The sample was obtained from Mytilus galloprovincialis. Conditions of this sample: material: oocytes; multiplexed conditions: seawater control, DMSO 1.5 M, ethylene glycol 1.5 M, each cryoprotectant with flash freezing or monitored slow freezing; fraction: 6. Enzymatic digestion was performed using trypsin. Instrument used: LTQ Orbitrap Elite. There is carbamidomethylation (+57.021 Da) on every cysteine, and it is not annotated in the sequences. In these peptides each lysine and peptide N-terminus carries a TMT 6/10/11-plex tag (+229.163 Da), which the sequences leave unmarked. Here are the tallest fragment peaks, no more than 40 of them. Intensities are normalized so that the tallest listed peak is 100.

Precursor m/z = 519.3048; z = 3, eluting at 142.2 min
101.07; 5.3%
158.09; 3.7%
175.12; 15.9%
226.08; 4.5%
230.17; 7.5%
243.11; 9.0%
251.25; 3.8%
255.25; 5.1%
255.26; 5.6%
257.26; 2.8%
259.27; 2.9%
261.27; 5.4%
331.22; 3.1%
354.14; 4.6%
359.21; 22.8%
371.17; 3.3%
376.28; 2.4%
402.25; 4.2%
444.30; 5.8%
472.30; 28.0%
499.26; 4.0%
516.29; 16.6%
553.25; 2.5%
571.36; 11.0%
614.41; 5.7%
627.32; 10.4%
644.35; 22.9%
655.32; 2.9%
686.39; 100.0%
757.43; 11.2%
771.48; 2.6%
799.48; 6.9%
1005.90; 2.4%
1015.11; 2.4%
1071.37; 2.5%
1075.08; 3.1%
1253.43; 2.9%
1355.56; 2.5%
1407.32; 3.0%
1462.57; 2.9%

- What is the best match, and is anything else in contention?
  ELVDILQNQVR - near certain

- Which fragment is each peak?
  686.39 -> b(4), 472.30 -> b(2), 644.35 -> y(5), 359.21 -> b(1), 516.29 -> y(4), 175.12 -> y(1), 757.43 -> y(6), 571.36 -> b(3), 627.32 -> y(5)-17, 243.11 -> QN internal, 230.17 -> tag ion, 799.48 -> b(5), 444.30 -> a(2), 101.07 -> imm. Q, 402.25 -> y(3), 499.26 -> y(4)-17, 158.09 -> y(1)-17, 371.17 -> QNQ internal, 331.22 -> a(1), 771.48 -> a(5)